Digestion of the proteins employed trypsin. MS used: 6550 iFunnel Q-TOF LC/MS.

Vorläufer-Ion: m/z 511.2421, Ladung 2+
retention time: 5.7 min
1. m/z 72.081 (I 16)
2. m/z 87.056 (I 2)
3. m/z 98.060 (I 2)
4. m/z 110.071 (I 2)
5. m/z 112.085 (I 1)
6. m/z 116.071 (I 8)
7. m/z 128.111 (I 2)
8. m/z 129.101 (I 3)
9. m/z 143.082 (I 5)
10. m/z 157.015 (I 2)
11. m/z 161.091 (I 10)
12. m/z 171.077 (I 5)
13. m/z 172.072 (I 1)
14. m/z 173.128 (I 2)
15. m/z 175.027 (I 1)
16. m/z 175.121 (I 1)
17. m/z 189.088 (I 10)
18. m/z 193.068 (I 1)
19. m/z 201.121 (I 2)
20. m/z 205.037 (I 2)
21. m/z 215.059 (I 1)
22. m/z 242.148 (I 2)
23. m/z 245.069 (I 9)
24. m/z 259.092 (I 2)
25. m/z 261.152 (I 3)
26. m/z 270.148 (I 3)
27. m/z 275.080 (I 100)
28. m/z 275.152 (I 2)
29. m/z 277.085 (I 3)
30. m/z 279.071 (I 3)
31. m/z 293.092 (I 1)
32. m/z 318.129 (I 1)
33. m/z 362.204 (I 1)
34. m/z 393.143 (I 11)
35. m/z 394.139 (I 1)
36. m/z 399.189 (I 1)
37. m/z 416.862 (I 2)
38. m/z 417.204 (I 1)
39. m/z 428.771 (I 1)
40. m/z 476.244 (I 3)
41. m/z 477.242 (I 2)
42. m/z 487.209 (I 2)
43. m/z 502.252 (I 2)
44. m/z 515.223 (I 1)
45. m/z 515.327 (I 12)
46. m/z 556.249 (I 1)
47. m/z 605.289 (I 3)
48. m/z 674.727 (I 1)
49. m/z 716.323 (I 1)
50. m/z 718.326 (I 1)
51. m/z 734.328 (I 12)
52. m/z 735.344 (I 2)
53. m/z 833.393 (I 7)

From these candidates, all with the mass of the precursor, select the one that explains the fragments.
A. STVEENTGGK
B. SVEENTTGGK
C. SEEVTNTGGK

Option A, STVEENTGGK. b and y ions matched in the spectrum: 8 for A, 2 for B and 3 for C.

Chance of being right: 99%
Identified fragments: immonium V = 72.081, y7 = 734.328, a2 = 161.091, b2 = 189.088, y8 = 833.393, b2-H2O = 171.077, y6 = 605.289, b3-H2O = 270.148, y5 = 476.244, y1-H2O = 129.101, y3 = 261.152, immonium N = 87.056, y4 = 362.204, b4-H2O = 399.189, b4 = 417.204, y7-H2O = 716.323